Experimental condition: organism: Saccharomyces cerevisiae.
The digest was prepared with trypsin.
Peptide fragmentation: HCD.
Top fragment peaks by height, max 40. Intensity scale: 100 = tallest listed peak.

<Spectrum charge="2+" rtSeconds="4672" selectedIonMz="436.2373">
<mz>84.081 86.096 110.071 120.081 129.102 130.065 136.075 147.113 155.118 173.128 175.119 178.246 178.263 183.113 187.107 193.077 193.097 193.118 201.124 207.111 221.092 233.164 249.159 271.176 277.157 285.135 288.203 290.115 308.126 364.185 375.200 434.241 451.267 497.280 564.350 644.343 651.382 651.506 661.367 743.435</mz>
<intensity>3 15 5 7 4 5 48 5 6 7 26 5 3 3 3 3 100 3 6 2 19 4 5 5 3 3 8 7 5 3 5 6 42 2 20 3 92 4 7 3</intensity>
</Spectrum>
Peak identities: 86.096: imm(L/I) | 136.075: imm(Y) | 173.128: int SL-CO | 175.119: y1 | 183.113: int SL-H2O | 193.097: a2 | 201.124: int SL | 221.092: b2 | 249.159: int LY-CO | 271.176: y2-NH3 | 277.157: int LY | 288.203: y2 | 290.115: b3-H2O | 308.126: b3 | 364.185: int YSL | 434.241: y3-NH3 | 451.267: y3 | 564.350: y4 | 651.382: y5
Peptide: GYSLYIR [near certain, 98%]
PTMs: none; Monoisotopic mass: 870.4600 Da; Mass error: +0.1 ppm; Bonds covered: 5 of 6; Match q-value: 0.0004; Order not fixed by the main ion series: G1-Y2